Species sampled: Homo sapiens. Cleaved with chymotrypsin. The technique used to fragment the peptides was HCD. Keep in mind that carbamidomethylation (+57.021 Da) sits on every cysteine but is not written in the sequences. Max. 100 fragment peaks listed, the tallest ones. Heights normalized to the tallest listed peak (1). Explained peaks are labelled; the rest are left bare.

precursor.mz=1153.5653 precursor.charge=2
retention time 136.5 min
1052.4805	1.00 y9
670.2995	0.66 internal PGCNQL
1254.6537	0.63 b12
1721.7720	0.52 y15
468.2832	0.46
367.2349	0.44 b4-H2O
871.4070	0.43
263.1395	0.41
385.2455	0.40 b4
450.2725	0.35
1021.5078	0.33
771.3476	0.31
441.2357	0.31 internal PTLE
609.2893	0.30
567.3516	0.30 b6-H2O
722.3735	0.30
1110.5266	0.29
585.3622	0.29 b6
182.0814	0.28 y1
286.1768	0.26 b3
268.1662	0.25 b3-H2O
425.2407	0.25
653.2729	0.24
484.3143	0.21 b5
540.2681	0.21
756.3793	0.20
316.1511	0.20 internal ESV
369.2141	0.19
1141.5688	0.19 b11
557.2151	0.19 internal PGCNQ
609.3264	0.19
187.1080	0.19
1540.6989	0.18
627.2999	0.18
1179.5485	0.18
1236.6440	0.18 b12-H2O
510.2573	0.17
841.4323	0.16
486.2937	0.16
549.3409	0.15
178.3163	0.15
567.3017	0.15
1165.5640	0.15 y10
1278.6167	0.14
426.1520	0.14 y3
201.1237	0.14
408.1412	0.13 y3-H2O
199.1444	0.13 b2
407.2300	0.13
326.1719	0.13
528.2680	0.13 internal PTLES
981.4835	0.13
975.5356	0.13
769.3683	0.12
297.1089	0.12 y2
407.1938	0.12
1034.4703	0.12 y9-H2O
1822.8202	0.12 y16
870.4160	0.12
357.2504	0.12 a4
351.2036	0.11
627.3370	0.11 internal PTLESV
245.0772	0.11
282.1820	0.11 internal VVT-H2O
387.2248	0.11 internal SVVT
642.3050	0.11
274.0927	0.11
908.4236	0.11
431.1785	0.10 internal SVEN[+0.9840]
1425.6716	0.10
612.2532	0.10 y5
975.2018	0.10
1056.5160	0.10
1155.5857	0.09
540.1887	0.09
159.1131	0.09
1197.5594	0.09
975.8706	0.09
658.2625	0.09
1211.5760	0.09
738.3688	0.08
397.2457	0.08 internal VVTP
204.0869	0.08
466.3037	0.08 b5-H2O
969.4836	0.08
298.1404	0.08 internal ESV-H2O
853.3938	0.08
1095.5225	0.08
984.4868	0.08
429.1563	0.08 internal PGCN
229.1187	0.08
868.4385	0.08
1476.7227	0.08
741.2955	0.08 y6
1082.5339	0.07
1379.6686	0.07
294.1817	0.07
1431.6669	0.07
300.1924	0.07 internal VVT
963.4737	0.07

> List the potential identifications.
VVSVVTPGCNQLPTLESVEN[+0.9840]Y
Confidence: secure, 99%

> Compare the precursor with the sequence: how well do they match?
m/z (calc) = 1153.5647; error = +0.5 ppm.

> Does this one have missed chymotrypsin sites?
The enzyme failed to cut after L15, giving a count of 1.

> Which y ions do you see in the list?
y1, y2, y3, y5, y6, y9, y10, y15 and y16.